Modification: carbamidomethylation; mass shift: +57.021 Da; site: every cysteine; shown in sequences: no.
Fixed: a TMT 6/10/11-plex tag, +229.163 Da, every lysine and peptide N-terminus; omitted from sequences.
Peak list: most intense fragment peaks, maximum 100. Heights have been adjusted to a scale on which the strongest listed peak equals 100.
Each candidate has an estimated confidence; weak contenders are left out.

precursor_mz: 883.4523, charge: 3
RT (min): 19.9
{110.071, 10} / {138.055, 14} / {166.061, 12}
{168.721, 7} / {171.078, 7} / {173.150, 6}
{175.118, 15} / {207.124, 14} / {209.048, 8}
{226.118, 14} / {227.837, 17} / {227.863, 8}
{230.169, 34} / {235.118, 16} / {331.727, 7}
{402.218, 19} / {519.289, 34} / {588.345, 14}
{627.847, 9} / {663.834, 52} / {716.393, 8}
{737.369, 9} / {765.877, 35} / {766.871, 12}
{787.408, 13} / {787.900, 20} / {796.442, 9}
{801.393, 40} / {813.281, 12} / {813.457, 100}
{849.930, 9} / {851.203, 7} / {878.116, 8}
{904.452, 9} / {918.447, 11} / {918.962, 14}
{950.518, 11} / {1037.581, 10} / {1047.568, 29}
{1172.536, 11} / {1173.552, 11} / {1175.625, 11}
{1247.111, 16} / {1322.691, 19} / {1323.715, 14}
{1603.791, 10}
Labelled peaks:
ion	m/z
y1	175.118
y5	588.345
y6	716.393
y7	813.457
y8	950.518
y9	1047.568
y11	1175.625
y12	1322.691
b2	402.218
b5	1037.581
b5 2+	519.289
b8 2+	663.834
b9 2+	737.369
b10 2+	765.877
b11 2+	801.393
b12 2+	849.930
b13 2+	918.447
y7-NH3	796.442
PH-CO internal	207.124
PQ internal	226.118
PH internal	235.118
immonium H	110.071
intact tag	230.169
Peptide candidates:
1) GDYKDSSDFGAPHPQVQSVR (prob. 99%)
Modified residues: only the fixed ones | Theoretical neutral mass: 2647.3396 Da | Mass error: -1.7 ppm | Matched intensity: 67% | Bonds covered: 11 of 19 | Protein: Beta-crystallin B2 (CRYBB2, P43320) | Residues: 169-188 | Precursor neutral mass: 2647.335 Da | Stretches of unproven order: G1-D2, Y3-D5, S6-D8, V16-V19

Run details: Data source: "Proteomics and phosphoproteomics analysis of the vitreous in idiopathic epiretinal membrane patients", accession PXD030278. The sample originates from Homo sapiens. Recorded for this sample: material: vitreous humor. Digestion: trypsin. How were the spectra acquired? On Orbitrap Exploris 480, using HCD.